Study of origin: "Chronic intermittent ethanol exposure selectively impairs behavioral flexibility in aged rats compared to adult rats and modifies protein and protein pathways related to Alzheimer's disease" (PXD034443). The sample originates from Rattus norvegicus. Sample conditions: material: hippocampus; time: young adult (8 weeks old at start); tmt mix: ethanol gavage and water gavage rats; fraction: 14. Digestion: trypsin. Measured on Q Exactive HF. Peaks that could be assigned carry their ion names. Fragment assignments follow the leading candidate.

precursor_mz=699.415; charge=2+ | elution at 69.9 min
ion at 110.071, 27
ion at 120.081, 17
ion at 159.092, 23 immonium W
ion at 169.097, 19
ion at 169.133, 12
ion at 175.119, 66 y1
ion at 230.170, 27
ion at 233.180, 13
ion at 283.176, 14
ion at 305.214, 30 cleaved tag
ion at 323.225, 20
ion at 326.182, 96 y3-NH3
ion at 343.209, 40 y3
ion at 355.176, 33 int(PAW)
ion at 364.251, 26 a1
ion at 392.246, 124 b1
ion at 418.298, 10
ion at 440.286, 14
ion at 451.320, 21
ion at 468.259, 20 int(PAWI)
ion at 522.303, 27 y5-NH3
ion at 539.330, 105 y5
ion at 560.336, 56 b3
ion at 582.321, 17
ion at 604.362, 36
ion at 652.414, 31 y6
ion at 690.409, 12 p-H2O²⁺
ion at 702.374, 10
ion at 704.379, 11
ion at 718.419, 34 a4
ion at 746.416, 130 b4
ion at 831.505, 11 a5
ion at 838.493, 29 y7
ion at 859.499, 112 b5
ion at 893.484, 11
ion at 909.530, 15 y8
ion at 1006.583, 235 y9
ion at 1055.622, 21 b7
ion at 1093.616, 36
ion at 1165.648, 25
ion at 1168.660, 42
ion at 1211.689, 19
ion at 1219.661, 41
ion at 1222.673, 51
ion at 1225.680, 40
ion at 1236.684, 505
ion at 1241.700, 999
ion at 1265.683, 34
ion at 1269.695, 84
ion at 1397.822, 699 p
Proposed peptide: [+304.2071]-SPAWIPVPAR
Confidence: high
Calculated mass: 1396.8152 Da
Intensity explained: 48%
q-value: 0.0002
Residues whose order the peaks leave open: P6-V7, P8-A9